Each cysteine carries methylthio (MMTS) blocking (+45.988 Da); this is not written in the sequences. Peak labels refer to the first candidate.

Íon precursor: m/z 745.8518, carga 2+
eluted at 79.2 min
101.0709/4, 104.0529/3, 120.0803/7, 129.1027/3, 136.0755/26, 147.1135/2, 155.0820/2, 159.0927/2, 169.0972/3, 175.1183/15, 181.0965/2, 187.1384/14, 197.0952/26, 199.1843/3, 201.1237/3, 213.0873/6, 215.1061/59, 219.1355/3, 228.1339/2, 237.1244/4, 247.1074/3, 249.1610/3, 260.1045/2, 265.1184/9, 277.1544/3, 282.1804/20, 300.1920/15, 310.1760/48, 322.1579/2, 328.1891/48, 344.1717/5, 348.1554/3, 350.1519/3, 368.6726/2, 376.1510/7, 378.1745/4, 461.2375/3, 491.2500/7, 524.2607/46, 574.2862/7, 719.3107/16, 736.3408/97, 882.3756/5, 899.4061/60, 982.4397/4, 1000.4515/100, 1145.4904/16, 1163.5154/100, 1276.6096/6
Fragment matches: 175.1183: y1, 524.2607: y3, 736.3408: y5, 368.6726: y5 2+, 899.4061: y6, 1000.4515: y7, 1163.5154: y8, 1276.6096: y9, 215.1061: b2, 328.1891: b3, 491.2500: b4, 344.1717: y2-NH3, 719.3107: y5-NH3, 882.3756: y6-NH3, 982.4397: y7-H2O, 197.0952: b2-H2O, 310.1760: b3-H2O, 574.2862: b5-H2O, 300.1920: a3, 213.0873: internal-PD, 237.1244: internal-YT-CO, 247.1074: internal-YT-H2O, 249.1610: internal-LY-CO, 265.1184: internal-YT, 277.1544: internal-LY, 350.1519: internal-YW, 376.1510: internal-YPD, 136.0755: immonium Y, 159.0927: immonium W
Likeliest peptide: [Acetyl]-ATLYTYPDYWR, probability 0.99
Molecular formula: C72H95N15O20
Theoretical neutral mass: 1489.6878 Da
Error: +0.8 ppm
Explained intensity: 88%
Backbone bonds with an ion: 7 of 10
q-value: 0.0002
Observed mass: 1489.689 Da

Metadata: The sample comes from Acipenser baerii. Protein cleavage by trypsin. Tandem mass spectra were obtained on Orbitrap Exploris 480.